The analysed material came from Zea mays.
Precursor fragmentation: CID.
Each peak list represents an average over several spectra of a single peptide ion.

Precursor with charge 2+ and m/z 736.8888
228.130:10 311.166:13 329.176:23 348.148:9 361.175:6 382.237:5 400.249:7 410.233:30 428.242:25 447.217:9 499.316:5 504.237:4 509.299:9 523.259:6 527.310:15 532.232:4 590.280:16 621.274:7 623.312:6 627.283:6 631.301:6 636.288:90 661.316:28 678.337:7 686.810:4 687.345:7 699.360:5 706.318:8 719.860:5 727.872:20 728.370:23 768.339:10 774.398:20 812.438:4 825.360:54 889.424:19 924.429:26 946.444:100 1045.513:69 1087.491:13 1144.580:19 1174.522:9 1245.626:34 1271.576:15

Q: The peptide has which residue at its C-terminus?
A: R = arginine.

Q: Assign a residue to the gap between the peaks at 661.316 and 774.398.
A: With a residue mass of 113.084, leucine or isoleucine (L/I) matches the gap of 113.082.

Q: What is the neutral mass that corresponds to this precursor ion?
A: 1471.763 Da, which is the difference m/z − 1.00728 multiplied by 2.

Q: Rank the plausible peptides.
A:
1. VQTVVGDLATQGER	99%

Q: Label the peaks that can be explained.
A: 228.130: b2, 311.166: b3-H2O, 329.176: b3, 361.175: y3, 400.249: a4, 410.233: b4-H2O, 428.242: b4, 499.316: a5, 509.299: b5-H2O, 523.259: y10²⁺, 527.310: b5, 590.280: y5, 623.312: y12²⁺, 661.316: y6, 678.337: y13-H2O²⁺, 687.345: y13²⁺, 699.360: b7, 727.872: p-H2O²⁺, 728.370: p-NH3²⁺, 774.398: y7, 812.438: b8, 889.424: y8, 946.444: y9, 1045.513: y10, 1144.580: y11, 1245.626: y12